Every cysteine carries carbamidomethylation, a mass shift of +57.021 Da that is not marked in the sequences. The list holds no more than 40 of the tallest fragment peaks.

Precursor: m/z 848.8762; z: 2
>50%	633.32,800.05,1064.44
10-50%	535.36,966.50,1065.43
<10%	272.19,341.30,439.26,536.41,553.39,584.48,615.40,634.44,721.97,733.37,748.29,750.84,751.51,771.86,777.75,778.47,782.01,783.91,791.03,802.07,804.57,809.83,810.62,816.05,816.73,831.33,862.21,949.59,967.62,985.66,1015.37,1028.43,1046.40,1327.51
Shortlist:
* TTGRVS(ph)PAVDPPS(ph)PR [70%]
* T(ph)TGRVSPAVDPPS(ph)PR [10%]
* TT(ph)GRVSPAVDPPS(ph)PR [10%]
The site of the modification is ambiguous.
Organism: Arabidopsis thaliana | Observed mass: 1695.738 Da
Ions assigned, taking the likeliest candidate:
272.19 y2
341.30 y3-H3PO4
439.26 y3
535.36 y5-H3PO4
584.48 b6-H3PO4
615.40 y5-H2O
633.32 y5
634.44 y5 isotope
748.29 y6
751.51 a7
800.05 parent-H3PO4++
949.59 b9
966.50 b10-H3PO4
967.62 b10-H3PO4 isotope
1015.37 y9
1046.40 b10-H2O
1064.44 b10
1065.43 b10 isotope
1327.51 b13-H3PO4

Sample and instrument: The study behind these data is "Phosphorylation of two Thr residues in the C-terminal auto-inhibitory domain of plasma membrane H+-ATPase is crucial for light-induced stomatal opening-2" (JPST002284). The origin of the sample is Arabidopsis thaliana. Digest: trypsin. Acquisition instrument: LTQ Orbitrap. The fragment scans are low resolution (about ±0.5 m/z).